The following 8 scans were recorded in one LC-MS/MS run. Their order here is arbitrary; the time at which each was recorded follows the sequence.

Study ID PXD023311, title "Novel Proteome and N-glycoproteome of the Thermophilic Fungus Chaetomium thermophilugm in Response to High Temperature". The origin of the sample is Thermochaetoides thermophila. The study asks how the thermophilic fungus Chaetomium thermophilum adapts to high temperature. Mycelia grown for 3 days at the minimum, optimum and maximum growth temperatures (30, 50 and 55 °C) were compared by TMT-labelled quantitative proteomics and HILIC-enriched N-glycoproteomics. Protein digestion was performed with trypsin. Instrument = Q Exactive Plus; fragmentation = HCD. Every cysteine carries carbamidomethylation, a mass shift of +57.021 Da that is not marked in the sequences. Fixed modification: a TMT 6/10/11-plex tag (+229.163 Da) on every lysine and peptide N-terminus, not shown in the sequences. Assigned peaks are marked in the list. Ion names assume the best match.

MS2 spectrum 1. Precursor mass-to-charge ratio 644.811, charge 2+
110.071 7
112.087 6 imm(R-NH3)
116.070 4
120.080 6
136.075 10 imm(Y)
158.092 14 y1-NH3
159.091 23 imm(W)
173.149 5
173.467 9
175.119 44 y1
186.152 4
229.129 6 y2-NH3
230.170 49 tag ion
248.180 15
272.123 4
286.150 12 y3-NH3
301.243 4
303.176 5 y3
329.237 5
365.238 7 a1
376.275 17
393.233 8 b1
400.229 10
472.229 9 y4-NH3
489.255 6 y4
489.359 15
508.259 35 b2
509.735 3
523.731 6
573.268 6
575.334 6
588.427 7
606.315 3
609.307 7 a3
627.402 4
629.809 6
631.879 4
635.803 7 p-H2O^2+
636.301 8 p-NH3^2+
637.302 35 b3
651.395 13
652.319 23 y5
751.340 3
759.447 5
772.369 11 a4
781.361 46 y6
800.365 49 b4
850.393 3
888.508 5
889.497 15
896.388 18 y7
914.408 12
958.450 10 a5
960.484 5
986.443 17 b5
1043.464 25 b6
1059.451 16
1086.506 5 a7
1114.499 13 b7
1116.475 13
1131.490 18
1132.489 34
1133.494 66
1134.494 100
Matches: {"YDEYWGAR": "99%"}
Eluted at 20.7 min

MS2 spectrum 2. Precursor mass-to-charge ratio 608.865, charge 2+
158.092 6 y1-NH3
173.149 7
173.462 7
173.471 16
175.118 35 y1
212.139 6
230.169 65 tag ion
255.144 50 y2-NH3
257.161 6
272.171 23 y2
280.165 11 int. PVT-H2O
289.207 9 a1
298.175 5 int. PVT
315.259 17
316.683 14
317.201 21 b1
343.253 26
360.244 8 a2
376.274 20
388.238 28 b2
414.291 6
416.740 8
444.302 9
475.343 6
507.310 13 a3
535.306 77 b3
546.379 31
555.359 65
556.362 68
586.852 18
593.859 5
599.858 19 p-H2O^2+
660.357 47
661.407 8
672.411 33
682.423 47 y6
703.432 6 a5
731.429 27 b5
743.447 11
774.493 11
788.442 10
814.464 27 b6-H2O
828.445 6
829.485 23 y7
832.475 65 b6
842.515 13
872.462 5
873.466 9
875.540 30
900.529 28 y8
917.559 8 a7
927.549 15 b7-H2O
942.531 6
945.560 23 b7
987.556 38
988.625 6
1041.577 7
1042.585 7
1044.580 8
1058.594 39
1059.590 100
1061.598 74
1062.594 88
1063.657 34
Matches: {"SAFPVTIPR": "99%"}
Eluted at 23.0 min

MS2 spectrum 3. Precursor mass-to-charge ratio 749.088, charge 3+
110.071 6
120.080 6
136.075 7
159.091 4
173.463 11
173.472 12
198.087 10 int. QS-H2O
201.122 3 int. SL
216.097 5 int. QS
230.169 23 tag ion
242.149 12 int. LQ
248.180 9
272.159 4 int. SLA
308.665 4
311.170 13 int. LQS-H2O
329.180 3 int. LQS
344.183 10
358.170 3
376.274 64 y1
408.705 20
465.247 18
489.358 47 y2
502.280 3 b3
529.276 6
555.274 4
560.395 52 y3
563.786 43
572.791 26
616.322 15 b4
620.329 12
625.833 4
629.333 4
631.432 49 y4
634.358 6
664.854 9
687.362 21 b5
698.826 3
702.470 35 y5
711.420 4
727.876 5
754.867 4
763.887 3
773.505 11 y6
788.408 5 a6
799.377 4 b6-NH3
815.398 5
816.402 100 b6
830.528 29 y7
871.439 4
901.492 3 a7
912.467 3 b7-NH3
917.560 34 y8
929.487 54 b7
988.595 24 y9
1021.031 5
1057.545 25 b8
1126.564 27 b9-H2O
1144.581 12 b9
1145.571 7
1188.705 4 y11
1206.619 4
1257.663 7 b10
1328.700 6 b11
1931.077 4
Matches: {"ASNNAELQSLASGAAAAIK": "99%"}
Eluted at 28.4 min

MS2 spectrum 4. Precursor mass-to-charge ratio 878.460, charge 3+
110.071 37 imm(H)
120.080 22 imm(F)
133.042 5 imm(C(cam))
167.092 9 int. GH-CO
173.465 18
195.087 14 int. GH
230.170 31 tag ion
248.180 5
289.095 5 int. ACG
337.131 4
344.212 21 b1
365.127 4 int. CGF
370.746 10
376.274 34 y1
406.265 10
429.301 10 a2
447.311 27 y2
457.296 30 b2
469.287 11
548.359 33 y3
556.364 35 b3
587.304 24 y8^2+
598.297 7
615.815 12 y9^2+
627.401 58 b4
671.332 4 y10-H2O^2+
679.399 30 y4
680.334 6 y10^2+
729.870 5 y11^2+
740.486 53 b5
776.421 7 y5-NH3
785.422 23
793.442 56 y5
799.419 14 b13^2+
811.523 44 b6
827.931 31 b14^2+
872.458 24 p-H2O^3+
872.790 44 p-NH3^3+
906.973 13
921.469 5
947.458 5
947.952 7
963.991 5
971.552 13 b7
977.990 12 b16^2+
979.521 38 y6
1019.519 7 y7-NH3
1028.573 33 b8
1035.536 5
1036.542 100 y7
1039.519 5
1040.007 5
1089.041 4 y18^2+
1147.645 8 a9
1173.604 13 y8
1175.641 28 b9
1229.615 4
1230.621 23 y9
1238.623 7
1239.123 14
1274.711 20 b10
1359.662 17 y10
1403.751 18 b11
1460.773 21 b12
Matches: {"NIVAIACGFVEGHGWNMTAK": "99%"}
Eluted at 34.0 min

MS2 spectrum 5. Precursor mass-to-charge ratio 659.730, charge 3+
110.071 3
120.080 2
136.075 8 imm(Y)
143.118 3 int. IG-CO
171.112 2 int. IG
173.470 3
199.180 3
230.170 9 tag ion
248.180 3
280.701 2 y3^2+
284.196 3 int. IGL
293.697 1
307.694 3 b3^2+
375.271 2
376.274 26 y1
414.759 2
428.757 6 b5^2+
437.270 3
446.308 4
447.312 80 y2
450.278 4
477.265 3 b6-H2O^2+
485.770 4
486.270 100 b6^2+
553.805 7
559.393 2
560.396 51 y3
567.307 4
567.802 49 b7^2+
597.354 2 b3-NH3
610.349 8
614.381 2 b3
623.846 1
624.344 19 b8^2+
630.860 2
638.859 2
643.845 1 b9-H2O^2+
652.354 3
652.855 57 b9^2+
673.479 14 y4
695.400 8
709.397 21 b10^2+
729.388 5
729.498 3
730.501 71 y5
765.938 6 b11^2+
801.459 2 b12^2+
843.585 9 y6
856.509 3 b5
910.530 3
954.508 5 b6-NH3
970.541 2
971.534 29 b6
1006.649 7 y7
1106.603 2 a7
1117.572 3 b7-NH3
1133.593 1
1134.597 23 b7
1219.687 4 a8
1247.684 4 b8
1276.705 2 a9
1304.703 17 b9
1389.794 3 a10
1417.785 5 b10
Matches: {"RVELEDYIGLIAK": "99%"}
Eluted at 31.7 min

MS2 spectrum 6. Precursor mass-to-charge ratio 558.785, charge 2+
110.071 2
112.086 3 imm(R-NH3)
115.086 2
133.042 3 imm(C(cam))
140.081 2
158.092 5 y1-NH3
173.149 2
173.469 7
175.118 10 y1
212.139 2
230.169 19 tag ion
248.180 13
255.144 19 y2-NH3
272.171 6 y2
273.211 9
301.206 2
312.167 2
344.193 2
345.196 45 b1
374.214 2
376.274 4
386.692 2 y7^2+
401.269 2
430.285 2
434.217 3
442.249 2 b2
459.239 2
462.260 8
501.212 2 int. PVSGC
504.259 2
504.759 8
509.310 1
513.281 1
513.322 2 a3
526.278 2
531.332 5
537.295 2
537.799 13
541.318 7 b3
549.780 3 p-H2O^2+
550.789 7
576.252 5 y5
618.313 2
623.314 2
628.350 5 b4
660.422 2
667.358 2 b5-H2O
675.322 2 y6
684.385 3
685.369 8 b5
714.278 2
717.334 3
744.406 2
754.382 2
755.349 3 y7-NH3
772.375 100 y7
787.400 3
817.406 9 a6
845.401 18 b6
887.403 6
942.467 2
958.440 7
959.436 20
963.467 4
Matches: {"DPVSGCPR": "99%"}
Eluted at 9.1 min

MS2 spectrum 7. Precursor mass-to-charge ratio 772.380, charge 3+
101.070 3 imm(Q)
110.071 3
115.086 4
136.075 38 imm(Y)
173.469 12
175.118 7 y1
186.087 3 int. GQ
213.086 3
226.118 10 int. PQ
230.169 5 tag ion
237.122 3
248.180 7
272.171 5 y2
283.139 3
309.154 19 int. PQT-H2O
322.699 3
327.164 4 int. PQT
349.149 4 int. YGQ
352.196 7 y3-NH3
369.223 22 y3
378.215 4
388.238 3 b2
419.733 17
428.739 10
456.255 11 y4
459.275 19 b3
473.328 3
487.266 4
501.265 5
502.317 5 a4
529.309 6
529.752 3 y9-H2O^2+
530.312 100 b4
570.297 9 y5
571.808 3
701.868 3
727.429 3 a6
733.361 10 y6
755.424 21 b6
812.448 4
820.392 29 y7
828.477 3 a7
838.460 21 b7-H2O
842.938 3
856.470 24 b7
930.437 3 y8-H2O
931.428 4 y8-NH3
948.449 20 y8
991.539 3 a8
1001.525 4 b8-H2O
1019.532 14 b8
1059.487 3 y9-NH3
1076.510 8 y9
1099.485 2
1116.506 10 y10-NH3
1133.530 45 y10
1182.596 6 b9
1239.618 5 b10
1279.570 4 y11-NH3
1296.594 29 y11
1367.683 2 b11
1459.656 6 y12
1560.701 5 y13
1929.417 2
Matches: {"SAAAPQTYYGQQSYNSPPR": "99%"}
Eluted at 15.0 min

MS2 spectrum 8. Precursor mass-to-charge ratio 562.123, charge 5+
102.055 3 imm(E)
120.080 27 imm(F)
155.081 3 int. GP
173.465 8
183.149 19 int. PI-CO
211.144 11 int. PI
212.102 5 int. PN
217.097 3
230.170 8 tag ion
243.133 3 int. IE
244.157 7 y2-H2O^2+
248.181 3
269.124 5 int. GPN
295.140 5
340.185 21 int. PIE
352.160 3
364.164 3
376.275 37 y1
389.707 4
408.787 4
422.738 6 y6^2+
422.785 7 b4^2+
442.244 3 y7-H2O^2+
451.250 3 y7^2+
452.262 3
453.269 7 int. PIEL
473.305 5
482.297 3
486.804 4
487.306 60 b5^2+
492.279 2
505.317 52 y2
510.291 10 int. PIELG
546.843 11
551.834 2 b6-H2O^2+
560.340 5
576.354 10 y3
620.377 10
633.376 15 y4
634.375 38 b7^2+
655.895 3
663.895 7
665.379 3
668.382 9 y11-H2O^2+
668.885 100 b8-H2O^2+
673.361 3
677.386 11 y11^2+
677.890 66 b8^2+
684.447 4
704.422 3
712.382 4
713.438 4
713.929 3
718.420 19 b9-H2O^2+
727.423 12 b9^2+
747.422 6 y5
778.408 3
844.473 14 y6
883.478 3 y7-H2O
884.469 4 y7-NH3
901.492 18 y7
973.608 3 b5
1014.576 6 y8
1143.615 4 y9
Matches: {"KTGVEFFSVPIELGPNGAEK": "99%"}
Eluted at 30.5 min